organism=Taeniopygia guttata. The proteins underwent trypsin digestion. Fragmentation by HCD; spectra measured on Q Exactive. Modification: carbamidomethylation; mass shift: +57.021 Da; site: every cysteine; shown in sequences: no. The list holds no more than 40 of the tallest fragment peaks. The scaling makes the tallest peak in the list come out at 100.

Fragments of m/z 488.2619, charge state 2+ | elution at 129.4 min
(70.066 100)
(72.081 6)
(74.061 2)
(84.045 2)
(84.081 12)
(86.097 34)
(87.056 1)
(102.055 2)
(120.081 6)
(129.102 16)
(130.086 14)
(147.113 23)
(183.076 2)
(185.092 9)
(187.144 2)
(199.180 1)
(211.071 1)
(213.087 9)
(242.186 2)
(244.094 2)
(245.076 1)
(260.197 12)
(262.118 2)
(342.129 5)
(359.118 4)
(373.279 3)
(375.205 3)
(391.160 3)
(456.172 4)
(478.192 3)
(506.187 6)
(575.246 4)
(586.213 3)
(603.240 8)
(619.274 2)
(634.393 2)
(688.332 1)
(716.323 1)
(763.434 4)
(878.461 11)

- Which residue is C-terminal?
  Lysine [K].

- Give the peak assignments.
    147.113 y1 +K
  260.197 y2 +L
  373.279 y3 +I
  634.393 y5 +NF
  763.434 y6 +E
  878.461 y7 +D
  213.087 b2 +PD
  342.129 b3 +E
  456.172 b4 +N
  603.240 b5 +F
  716.323 b6 +I
  129.102 y1-H2O
  130.086 y1-NH3
  242.186 y2-H2O
  586.213 b5-NH3
  185.092 a2
  575.246 a5
  688.332 a6
  244.094 internal EN
  245.076 internal DE
  262.118 internal NF
  359.118 internal DEN
  375.205 internal NFI
  391.160 internal ENF
  506.187 internal DENF
  70.066 P immonium
  84.045 E-H2O immonium
  84.081 K-NH3 immonium
  86.097 L/I immonium
  87.056 N immonium
  102.055 E immonium
  120.081 F immonium

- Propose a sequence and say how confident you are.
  {"PDENFILK": "99%"}

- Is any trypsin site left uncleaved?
  None.

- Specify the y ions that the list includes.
  y1, y2, y3, y5, y6 and y7.

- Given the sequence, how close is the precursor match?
  Calculated m/z: 488.2609; error: +2.0 ppm.

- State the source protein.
  Peptidyl-prolyl cis-trans isomerase (PPIA, B5G3G8), residues 102 to 109 (not unique: other genes encoding it, 2).